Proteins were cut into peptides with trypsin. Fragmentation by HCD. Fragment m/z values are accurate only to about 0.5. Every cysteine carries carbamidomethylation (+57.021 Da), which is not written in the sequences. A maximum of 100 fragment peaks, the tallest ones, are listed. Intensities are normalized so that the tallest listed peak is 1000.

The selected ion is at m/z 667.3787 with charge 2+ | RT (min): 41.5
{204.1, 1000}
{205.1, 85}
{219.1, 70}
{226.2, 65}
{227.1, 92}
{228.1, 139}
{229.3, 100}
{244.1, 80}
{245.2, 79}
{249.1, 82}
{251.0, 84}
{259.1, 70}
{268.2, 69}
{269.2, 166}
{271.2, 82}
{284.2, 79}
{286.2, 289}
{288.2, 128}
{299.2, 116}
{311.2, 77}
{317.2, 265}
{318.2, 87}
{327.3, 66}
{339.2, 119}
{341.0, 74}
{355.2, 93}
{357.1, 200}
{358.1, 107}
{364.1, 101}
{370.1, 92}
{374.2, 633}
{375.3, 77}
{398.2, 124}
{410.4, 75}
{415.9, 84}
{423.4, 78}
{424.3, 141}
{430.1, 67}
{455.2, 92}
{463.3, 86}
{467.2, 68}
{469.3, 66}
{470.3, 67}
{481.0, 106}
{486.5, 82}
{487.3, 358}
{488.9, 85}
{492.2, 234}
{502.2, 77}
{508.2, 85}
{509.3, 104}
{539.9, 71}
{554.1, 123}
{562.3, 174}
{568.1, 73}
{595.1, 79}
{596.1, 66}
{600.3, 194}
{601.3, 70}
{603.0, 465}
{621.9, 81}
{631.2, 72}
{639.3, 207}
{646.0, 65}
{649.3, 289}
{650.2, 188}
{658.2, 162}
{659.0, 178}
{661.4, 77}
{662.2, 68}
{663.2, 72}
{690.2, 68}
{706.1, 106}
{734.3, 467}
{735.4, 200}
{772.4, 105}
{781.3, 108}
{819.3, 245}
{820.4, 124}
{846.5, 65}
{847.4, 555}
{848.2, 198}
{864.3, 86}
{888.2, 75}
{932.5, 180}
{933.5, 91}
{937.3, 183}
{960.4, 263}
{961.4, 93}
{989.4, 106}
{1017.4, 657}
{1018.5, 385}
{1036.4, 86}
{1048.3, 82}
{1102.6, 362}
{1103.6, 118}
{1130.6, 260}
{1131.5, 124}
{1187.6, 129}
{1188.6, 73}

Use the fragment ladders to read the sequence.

Since the precursor at m/z 667.3787 has charge 2+, its neutral mass is 1332.743 Da.

y series (read from the C-terminus; start 19.018, water plus a proton):
y2 204.1: +185.1 = a gap that could be A + N, or G + K/Q
y3 317.2: +113.1 = L/I
y4 374.2: +57.0 = G
y5 487.3: +113.1 = L/I
y6 600.3: +113.0 = L/I
y8 772.4: +172.1 = a gap that could be A + T, or D + G
Difference between MH+ and the last y ion: 561.4 = a stretch of undetermined residues

The b ladder begins at 1.007 (a proton) and is read from the N-terminus:
b2 286.2: +285.2 = a gap that could be E + R, or V + W
b4 562.3: +276.1 = a gap that could be E + F, or E + M(+15.99), or L/I + Y
b5 663.2: +100.9 = T
b6 734.3: +71.1 = A
b7 847.4: +113.1 = L/I
b8 960.4: +113.0 = L/I
b9 1017.4: +57.0 = G
b10 1130.6: +113.2 = L/I
b11 1187.6: +57.0 = G
Taking water and the last b ion from MH+ leaves 128.1 = K/Q

The steps fix <gap 285.2><gap 276.1>TALLGLG(K/Q), where a mass stands for residues that they leave open. I and L are not distinguished.

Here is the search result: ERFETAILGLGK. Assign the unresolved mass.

- ER: calculated 285.144, observed 285.2
- FE: calculated 276.111, observed 276.1
Whole peptide: calculated 1332.740 Da, measured 1332.743.

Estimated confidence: 0.99
Explained peaks:
- 204.1: y2
- 268.2: b2-H2O
- 269.2: b2-NH3
- 286.2: b2
- 299.2: y3-H2O
- 317.2: y3
- 357.1: y4-NH3
- 374.2: y4
- 375.3: y4 iso1
- 469.3: y5-H2O
- 470.3: y5-NH3
- 487.3: y5
- 562.3: b4
- 600.3: y6
- 601.3: y6 iso1
- 603.0: y11^2
- 658.2: parent-H2O^2
- 663.2: b5
- 734.3: b6
- 735.4: b6 iso1
- 772.4: y8
- 847.4: b7
- 848.2: b7 iso1
- 960.4: b8
- 961.4: b8 iso1
- 1017.4: b9
- 1018.5: b9 iso1
- 1102.6: a10
- 1130.6: b10
- 1131.5: b10 iso1
- 1187.6: b11
- 1188.6: b11 iso1